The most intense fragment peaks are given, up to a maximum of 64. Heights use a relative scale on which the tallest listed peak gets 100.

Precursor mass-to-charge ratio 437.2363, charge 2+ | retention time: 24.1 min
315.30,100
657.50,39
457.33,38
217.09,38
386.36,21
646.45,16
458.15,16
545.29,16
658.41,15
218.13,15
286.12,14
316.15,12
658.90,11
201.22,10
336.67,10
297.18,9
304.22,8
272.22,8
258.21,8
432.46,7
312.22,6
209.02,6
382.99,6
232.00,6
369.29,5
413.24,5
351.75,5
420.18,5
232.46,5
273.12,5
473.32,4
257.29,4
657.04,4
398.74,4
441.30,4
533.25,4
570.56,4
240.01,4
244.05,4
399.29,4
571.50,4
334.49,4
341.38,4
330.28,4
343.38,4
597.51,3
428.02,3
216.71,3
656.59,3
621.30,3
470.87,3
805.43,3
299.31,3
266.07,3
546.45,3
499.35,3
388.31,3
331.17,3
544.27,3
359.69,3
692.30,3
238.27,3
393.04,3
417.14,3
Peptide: SESIAAPAK
Assignment confidence: confident
Mods: none | Mass error: -2.6 ppm | Explained intensity: 55% | Observed mass: 872.458 Da | Order taken from the database: S1-E2, P7-K9
Ions assigned: 315.30 is y3, 386.36 is y4, 457.33 is y5, 657.50 is y7, 217.09 is b2, 304.22 is b3, 201.22 is y2-NH3, 297.18 is y3-H2O, 369.29 is y4-NH3, 399.29 is b4-H2O, 286.12 is b3-H2O or y6^2+, 458.15 is y5 isotope, 658.41 is y7 isotope

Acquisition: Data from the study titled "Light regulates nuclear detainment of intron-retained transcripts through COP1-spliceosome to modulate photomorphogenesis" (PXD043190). The sample originates from Arabidopsis thaliana. Experimental condition: genotype: DCS4 overexpression (Flag tag); treatment: immunoprecipitation bait DCS4 (Flag tag). The proteins had been digested by trypsin. MS2 spectra: HCD, acquired on Orbitrap Fusion. Expect fragment mass errors of up to 0.5 m/z.